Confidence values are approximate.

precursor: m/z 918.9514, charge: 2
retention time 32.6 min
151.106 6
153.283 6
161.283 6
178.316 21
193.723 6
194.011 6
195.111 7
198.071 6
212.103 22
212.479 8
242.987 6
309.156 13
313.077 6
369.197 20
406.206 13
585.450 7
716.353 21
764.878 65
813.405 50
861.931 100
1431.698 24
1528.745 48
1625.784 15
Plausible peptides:
* GGPPPPPTGGSGSPPIN(+0.98)GHR - 0.80
Observed mass: 1835.888 Da
Peak assignments: 369.20: y3 +GHR; 1431.70: y15; 716.35: y15²⁺; 1528.75: y16 +P; 764.88: y16²⁺; 1625.78: y17 +P; 813.41: y17²⁺; 861.93: y18²⁺ +P; 212.10: b3 +GGP; 309.16: b4 +P; 406.21: b5 +P; 195.11: internal-PP

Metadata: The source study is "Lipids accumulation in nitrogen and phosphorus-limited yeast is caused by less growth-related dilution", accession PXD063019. Species in the dataset: Yarrowia lipolytica and Rhodotorula toruloides. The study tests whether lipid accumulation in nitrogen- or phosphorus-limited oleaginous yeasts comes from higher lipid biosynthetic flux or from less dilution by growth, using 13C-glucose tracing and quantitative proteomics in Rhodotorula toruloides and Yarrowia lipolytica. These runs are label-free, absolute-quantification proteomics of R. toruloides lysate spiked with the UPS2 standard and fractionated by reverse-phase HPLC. Recorded for this sample: strain: IFO0880; material: cells; method: label-free data-dependent acquisition, Orbitrap Fusion Lumos. Proteolysis was carried out with trypsin. Fragmentation method: HCD.